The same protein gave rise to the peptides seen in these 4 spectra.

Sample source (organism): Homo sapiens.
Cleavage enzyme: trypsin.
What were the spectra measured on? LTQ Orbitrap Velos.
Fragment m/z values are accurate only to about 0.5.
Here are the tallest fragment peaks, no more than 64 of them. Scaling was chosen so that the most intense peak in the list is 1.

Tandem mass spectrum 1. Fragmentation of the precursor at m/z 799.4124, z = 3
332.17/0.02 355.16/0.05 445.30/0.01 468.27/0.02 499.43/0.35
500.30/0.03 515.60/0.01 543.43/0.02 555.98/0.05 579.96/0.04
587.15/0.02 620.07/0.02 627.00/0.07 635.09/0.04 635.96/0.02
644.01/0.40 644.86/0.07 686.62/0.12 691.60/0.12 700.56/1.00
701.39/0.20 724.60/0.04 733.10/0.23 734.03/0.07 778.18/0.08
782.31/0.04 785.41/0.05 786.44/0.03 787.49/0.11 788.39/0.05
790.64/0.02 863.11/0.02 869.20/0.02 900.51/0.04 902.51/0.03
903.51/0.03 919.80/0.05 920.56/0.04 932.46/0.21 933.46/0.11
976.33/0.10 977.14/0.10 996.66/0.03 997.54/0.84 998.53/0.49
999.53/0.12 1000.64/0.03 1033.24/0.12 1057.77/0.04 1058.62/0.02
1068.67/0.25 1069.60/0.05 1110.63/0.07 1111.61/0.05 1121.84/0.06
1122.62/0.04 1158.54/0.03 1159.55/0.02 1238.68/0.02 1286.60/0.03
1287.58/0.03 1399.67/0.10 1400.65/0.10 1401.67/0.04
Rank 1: INDR[Label:13C(6)15N(4)]FEFPEQLPLDEFLQK[Label:13C(6)15N(2)]
Estimated probability: 99%
Peak identities: 499.43 [y8^2], 543.43 [y4], 555.98 [y9^2], 579.96 [b9^2], 644.01 [b10^2], 691.60 [b11-18^2], 700.56 [b11^2], 733.10 [y12^2], 785.41 [b6], 786.44 [b6 isotope], 787.49 [y6], 788.39 [y6 isotope], 900.51 [y7], 932.46 [b7], 933.46 [b7 isotope], 997.54 [y8], 998.53 [y8 isotope], 1057.77 [b17^2], 1110.63 [y9], 1111.61 [y9 isotope], 1158.54 [b9], 1159.55 [b9 isotope], 1238.68 [y10], 1286.60 [b10], 1287.58 [b10 isotope], 1399.67 [b11], 1400.65 [b11 isotope]

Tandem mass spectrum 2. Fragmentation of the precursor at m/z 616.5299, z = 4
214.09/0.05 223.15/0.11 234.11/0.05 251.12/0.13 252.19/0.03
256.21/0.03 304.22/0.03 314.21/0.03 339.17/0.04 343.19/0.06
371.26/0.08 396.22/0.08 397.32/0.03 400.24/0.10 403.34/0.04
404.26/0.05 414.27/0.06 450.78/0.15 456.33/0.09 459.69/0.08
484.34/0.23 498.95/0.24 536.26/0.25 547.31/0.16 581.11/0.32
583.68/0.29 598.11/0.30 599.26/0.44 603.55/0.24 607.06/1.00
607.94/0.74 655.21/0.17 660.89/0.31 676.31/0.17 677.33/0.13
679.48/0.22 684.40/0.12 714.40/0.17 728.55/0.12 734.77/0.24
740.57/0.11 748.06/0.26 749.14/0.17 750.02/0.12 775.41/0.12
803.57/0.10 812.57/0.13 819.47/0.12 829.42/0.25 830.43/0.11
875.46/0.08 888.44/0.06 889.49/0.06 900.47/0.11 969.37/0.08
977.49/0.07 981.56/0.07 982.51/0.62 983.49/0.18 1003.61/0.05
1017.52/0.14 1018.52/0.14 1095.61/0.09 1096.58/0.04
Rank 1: C[Carbamidomethyl]TK[Label:13C(6)15N(2)]EEAIEHNYGGHDDDLSVR[Label:13C(6)15N(4)]
Estimated probability: 99%
Peak identities: 234.11 [a2], 371.26 [y3], 484.34 [y4], 599.26 [y5], 603.55 [y16^3], 660.89 [b17^3], 679.48 [y12^2], 714.40 [y6], 740.57 [b13-18^2], 748.06 [y13^2], 812.57 [y14^2], 829.42 [y7], 830.43 [y7 isotope], 875.46 [b15^2], 969.37 [b8], 981.56 [b17-18^2]

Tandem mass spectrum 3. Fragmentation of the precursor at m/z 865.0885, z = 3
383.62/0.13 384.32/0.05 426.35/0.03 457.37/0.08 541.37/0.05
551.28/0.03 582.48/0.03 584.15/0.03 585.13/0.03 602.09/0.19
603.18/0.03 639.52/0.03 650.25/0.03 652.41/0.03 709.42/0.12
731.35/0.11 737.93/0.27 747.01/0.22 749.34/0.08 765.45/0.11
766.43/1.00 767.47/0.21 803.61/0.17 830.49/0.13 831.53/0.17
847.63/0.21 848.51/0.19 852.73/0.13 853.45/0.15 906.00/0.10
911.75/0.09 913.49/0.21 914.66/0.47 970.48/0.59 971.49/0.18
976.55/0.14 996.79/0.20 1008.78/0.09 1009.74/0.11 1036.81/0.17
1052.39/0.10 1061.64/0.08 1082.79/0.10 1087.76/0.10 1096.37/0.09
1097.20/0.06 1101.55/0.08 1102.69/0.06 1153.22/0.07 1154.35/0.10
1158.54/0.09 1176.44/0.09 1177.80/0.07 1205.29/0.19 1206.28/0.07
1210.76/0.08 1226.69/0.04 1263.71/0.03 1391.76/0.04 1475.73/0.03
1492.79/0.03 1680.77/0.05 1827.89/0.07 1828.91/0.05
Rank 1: NSSLAEFVQSLSQTMGFPQDQIR[Label:13C(6)15N(4)]
Estimated probability: 99%
Peak identities: 426.35 [y3], 457.37 [y7^2], 541.37 [y4], 551.28 [y9^2], 602.09 [y10^2 or b6], 652.41 [y5-17], 709.42 [y12^2], 731.35 [b7-18], 737.93 [b14-18^2], 747.01 [b14^2], 749.34 [b7], 766.43 [y6], 767.47 [y6 isotope], 803.61 [b15-18^2], 830.49 [b8-18], 913.49 [y7], 914.66 [b17^2], 970.48 [y8], 971.49 [y8 isotope], 976.55 [b9], 996.79 [y17^2], 1087.76 [y19-18^2], 1096.37 [y19^2], 1101.55 [y9], 1102.69 [y9 isotope], 1153.22 [y20^2], 1158.54 [b11-18], 1205.29 [b22^2], 1263.71 [b12], 1391.76 [b13], 1475.73 [b14-17], 1492.79 [b14], 1680.77 [b16], 1827.89 [b17], 1828.91 [b17 isotope]

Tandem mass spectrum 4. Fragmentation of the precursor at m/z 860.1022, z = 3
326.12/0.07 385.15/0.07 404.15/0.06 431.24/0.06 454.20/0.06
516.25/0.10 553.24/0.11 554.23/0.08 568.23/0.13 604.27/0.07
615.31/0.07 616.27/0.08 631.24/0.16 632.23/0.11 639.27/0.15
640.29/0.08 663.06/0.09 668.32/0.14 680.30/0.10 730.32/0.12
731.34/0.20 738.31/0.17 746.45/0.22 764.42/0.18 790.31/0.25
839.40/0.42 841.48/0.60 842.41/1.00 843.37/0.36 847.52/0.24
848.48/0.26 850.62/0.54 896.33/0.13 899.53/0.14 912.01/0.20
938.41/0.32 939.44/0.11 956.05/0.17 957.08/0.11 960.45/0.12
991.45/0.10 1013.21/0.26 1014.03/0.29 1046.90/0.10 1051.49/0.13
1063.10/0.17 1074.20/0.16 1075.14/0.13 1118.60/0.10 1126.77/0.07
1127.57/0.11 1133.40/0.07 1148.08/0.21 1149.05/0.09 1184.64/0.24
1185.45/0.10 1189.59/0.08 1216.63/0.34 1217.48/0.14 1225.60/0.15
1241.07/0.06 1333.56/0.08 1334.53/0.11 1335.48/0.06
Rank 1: PLDQVDIDKENEMLVTVAHFHK
Estimated probability: 99%
Peak identities: 326.12 [b3], 431.24 [y3], 454.20 [b4], 553.24 [b5], 568.23 [y4], 639.27 [y5], 668.32 [b6], 738.31 [y6], 764.42 [b13^2], 790.31 [y20^3], 839.40 [y7], 842.41 [y14^2], 896.33 [b8], 899.53 [y15^2], 912.01 [b16-18^2], 938.41 [y8], 939.44 [y8 isotope], 956.05 [y16^2], 1051.49 [y9], 1063.10 [y18^2], 1127.57 [y19^2], 1148.08 [b20^2], 1184.64 [y20^2], 1216.63 [b21^2], 1241.07 [y21^2]

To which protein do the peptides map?
Ubiquitin carboxyl-terminal hydrolase 7 (USP7, Q93009).

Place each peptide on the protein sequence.
INDRFEFPEQLPLDEFLQK (421-439), CTKEEAIEHNYGGHDDDLSVR (488-508), NSSLAEFVQSLSQTMGFPQDQIR (599-621), PLDQVDIDKENEMLVTVAHFHK (976-997).

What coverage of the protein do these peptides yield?
Coverage by residue: 85 of 1102 (8%).